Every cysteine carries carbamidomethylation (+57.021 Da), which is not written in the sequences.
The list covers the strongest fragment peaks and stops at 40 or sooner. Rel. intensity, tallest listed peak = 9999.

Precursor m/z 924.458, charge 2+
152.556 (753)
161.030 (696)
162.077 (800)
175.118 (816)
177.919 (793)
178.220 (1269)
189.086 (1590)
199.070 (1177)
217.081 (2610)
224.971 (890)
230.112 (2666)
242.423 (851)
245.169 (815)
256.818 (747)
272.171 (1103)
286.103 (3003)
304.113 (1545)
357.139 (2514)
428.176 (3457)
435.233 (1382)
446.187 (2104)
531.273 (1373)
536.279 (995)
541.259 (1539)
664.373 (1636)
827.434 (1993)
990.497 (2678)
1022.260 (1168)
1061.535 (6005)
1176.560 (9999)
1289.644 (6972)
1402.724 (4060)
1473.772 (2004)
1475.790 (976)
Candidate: SESAALIDAYYKTYPR [high, 99%]
PTMs: none
Calculated monoisotopic mass: 1846.9101 Da
Bonds covered: 14 of 15
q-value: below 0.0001
Protein: DNA polymerase I (polA, A5FJH6)
Position in protein: 803-818
Neutral mass: 1846.901 Da
Ion assignments: y1 175.118 | a2 189.086 | b2-H2O 199.070 | b2 217.081 | internal SAA 230.112 | y2 272.171 | b3-H2O 286.103 | b3 304.113 | b4-H2O 357.139 | b5-H2O 428.176 | y3 435.233 | b5 446.187 | y8^2+ 531.273 | y4 536.279 | b6-H2O 541.259 | y5 664.373 | y6 827.434 | y7 990.497 | y8 1061.535 | y9 1176.560 | y10 1289.644 | y11 1402.724 | y12 1473.772

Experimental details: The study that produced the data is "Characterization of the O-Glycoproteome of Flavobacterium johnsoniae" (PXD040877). The origin of the sample is Flavobacterium johnsoniae UW101. The enzyme used for digestion was trypsin. Instrument | Orbitrap Fusion Lumos.